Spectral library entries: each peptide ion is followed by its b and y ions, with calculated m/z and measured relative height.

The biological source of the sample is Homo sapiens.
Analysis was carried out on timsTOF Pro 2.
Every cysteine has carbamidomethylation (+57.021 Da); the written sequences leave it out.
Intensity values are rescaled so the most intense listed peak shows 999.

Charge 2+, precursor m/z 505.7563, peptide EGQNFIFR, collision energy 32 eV
322.187 999 y2
435.271 259 y3
582.340 193 y4
696.383 501 y5
881.463 140 y7

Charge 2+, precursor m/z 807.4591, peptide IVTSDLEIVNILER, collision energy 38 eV
417.246 412 y3
516.266 380 b5
530.330 373 y4
629.350 293 b6
644.373 420 y5
743.441 523 y6
758.393 262 b7
856.525 999 y7
871.477 285 b8
970.546 71 b9
985.568 563 y8
1098.652 365 y9
1197.672 293 b11
1213.679 341 y10
1300.711 380 y11
1401.758 357 y12

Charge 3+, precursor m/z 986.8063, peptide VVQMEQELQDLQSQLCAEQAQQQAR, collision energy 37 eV
246.156 439 y2
374.215 939 y3
502.273 301 y4
587.286 603 b5
595.273 560 y10++
630.332 853 y5
651.815 568 y11++
701.369 534 y6
715.344 388 b6
759.360 388 y13++
823.389 689 y14++
829.427 586 y7
844.387 448 b7
879.931 508 y15++
957.471 431 b8
958.470 517 y8
1001.474 999 y17++
1029.507 86 y9
1085.530 172 b9
1122.537 379 y19++
1186.567 646 y20++
1189.538 370 y10
1200.557 482 b10
1313.641 77 b11